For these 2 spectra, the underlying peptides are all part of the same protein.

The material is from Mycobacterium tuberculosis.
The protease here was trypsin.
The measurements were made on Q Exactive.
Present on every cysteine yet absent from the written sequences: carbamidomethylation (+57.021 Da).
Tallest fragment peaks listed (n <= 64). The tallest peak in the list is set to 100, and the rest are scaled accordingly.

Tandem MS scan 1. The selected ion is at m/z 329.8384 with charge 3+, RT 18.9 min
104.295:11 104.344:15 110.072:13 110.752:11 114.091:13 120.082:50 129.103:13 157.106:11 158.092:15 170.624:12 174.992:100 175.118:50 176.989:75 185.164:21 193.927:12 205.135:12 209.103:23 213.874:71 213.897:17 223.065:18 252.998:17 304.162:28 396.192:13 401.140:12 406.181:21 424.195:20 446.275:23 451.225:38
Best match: AHGSALFER, probability 99%
Marked peaks: 120.082 is immonium F; 175.118 is y1; 451.225 is y3; 304.162 is y2; 209.103 is b2; 406.181 is b5-H2O; 424.195 is b5; 158.092 is y1-NH3; 110.072 is immonium H

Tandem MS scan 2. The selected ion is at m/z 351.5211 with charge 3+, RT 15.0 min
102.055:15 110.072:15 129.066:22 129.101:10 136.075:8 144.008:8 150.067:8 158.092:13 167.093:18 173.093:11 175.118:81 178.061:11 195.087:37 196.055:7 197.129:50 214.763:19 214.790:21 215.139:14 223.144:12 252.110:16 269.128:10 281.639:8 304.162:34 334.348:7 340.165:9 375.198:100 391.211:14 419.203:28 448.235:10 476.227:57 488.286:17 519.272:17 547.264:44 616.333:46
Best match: EIGHGALAER, probability 99%
Marked peaks: 375.198 is y3; 175.118 is y1; 476.227 is b5-H2O; 616.333 is y6; 547.264 is b6-H2O; 195.087 is int GH; 304.162 is y2; 419.203 is b4-H2O; 129.066 is int GA; 167.093 is int GH-CO; 488.286 is y4; 252.110 is int GHG; 110.072 is immonium H; 102.055 is a1; 215.139 is a2; 158.092 is y1-NH3

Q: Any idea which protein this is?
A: Polyribonucleotide nucleotidyltransferase (pnp, P9WI57).

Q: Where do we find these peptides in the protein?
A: AHGSALFER (368-376), EIGHGALAER (431-440).

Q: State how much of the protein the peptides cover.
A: Together they cover 19 out of 752 residues (3%).